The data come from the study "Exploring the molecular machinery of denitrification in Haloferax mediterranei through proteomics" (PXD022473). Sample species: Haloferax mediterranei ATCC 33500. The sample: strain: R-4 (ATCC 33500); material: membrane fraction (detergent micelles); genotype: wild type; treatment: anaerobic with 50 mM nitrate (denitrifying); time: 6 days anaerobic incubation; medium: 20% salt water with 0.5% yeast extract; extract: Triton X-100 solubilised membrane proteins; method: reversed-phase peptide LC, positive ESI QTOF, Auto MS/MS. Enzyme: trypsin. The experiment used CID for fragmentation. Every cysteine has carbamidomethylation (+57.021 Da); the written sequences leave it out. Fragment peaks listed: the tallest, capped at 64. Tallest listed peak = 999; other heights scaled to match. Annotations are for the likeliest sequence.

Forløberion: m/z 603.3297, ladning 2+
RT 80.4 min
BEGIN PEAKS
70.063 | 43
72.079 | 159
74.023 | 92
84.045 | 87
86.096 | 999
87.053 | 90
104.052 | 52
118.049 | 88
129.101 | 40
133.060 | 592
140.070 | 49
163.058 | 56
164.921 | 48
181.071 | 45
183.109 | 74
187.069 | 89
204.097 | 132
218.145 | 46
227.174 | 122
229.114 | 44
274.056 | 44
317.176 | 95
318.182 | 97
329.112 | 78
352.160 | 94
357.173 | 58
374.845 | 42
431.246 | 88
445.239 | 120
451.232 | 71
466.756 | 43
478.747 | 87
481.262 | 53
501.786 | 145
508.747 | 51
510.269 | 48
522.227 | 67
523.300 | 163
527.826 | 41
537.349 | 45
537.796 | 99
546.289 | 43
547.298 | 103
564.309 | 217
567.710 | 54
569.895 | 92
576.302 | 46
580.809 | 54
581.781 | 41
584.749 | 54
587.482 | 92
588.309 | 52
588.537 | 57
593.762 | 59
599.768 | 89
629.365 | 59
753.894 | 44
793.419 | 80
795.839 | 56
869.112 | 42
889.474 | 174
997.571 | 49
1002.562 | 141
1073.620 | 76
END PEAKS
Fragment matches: 133.060 y1, 204.097 y2, 317.176 y3, 352.160 b3, 451.232 b4, 564.309 b5, 889.474 b8, 445.239 b8^2+, 1002.562 b9, 501.786 b9^2+, 187.069 y2-NH3, 227.174 IL internal, 70.063 P immonium, 72.079 V immonium, 86.096 L/I immonium
Plausible peptides:
- DVHVLPDILAN (0.99)
Modifications: none; Chemical formula: C54H88N14O17; Calculated mass: 1204.6452 Da; Mass error: -0.3 ppm; Explained intensity: 50%; Bond coverage: 6 of 10; Protein match: Glutamate dehydrogenase (gdhA1, I3R4R5); Protein's organism: Haloferax mediterranei; Neutral mass: 1204.645 Da; Cleavage: one end was not made by the enzyme; Residues whose order the peaks leave open: D1-H3, P6-I8